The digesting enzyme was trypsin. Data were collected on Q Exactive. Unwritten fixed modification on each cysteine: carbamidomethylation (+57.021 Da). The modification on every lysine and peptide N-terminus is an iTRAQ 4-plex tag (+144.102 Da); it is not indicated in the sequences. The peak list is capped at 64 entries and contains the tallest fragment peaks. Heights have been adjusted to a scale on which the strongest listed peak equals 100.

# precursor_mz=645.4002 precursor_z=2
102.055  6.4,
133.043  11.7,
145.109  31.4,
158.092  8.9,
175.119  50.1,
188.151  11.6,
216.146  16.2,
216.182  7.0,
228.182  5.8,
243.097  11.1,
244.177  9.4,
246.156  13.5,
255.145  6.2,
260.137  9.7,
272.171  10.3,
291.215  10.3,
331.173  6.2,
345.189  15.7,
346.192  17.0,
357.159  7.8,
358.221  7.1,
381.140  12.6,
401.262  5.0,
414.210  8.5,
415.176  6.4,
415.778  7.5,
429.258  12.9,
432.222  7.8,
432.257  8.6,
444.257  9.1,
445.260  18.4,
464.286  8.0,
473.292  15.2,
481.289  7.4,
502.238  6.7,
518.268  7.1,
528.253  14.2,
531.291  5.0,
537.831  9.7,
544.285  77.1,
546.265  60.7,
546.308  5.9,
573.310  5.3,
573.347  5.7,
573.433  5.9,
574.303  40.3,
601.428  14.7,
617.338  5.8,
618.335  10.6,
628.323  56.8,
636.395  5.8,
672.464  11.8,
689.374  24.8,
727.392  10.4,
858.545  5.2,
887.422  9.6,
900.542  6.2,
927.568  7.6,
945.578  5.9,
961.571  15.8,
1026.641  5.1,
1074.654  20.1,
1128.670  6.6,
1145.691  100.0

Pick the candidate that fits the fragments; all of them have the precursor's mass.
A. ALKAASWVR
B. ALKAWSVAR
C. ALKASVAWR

ALKAWSVAR, choice B. Ion matches (b and y): 12 for A, 16 for B and 11 for C.

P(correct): 0.99
Peak labels:
175.12: y1
246.16: y2
432.26: y4
618.34: y5
689.37: y6
345.19: y6^2
961.57: y7
481.29: y7^2
1074.65: y8
537.83: y8^2
216.15: b1
601.43: b3
672.46: b4
858.55: b5
945.58: b6
473.29: b6^2
158.09: y1-NH3
927.57: b6-H2O
464.29: b6-H2O^2
1026.64: b7-H2O
188.15: a1
573.43: a3
636.40: precursor-H2O^2
145.11: tag ion